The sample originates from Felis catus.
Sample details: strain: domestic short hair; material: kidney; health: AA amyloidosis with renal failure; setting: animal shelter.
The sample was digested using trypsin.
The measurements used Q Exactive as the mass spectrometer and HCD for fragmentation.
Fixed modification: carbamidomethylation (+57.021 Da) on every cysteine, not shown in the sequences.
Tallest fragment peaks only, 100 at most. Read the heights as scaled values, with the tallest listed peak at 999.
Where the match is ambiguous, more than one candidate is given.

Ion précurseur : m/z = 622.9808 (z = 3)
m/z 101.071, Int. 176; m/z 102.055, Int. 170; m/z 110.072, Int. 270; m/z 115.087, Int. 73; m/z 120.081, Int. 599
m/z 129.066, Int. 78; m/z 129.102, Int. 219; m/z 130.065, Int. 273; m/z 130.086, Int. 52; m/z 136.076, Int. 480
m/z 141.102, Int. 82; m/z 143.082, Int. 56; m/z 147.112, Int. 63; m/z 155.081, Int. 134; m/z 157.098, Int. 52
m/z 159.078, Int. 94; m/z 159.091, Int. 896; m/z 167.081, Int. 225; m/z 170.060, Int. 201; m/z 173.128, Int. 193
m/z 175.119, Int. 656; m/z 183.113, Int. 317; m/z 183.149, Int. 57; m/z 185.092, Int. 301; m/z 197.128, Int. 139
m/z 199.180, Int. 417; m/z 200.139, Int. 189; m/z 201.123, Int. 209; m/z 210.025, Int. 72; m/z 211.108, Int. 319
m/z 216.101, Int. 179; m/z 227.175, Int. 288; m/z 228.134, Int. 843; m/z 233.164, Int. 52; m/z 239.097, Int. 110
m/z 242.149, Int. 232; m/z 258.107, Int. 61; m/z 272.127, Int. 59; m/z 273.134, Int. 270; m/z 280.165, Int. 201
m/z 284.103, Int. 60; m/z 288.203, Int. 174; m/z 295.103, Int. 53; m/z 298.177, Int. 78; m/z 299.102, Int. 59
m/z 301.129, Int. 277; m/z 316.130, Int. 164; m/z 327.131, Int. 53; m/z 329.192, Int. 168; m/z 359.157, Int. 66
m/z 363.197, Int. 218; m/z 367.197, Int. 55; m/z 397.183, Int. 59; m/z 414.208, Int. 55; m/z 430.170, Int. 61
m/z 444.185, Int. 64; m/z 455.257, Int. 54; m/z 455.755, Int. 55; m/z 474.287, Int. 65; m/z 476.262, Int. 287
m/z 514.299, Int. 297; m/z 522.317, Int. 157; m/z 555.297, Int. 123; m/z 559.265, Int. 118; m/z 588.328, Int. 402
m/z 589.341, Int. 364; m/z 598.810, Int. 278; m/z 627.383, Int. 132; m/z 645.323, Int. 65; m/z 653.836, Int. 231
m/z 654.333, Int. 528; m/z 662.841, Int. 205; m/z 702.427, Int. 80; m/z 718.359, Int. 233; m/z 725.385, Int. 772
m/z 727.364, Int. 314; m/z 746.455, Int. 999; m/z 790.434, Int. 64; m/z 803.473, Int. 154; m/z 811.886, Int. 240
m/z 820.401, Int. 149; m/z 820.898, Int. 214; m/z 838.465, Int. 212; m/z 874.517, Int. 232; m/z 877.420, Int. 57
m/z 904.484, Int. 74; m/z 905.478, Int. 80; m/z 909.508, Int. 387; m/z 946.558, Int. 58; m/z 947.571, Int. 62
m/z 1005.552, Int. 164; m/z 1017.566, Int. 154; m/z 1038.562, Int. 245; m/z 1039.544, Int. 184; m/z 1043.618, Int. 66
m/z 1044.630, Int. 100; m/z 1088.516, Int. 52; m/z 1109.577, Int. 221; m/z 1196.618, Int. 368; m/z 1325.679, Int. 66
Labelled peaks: 175.119 y1 +R; 288.203 y2 +I; 474.287 y3 +W; 588.328 y4 +N; 725.385 y5 +H; 363.197 y5++; 838.465 y6 +I; 909.508 y7 +A; 455.257 y7++; 1109.577 y9 +AE; 555.297 y9++; 1196.618 y10 +S; 598.810 y10++; 662.841 y11++ +Q; 727.364 y12++ +E; 820.401 y13++ +W; 877.420 y14++ +N; 228.134 b2 +IN; 414.208 b3 +W; 653.836 y11-H2O++; 654.333 y11-NH3++; 718.359 y12-H2O++; 811.886 y13-NH3++; 211.108 b2-NH3; 397.183 b3-NH3; 200.139 a2; 159.078 SA internal; 258.107 EQ internal; 273.134 NW-CO internal; 301.129 NW internal; 316.130 WE internal; 359.157 SAEA internal; 430.170 NWE internal; 444.185 WEQ internal; 101.071 imm(Q); 102.055 imm(E); 110.072 imm(H); 159.091 imm(W); 455.755 y7++ isotope; 820.898 y13++ isotope
Proposed sequence: INWEQSAEAIHNWIR
Match confidence: 99%
Modifications: none
Chemical formula: C84H123N25O24
Monoisotopic mass: 1865.9173 Da
Mass error: +1.8 ppm
Matched intensity: 50%
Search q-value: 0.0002
Protein's organism: Felis catus
Measured neutral mass: 1865.921 Da
Residues the ladder does not order: A7-E8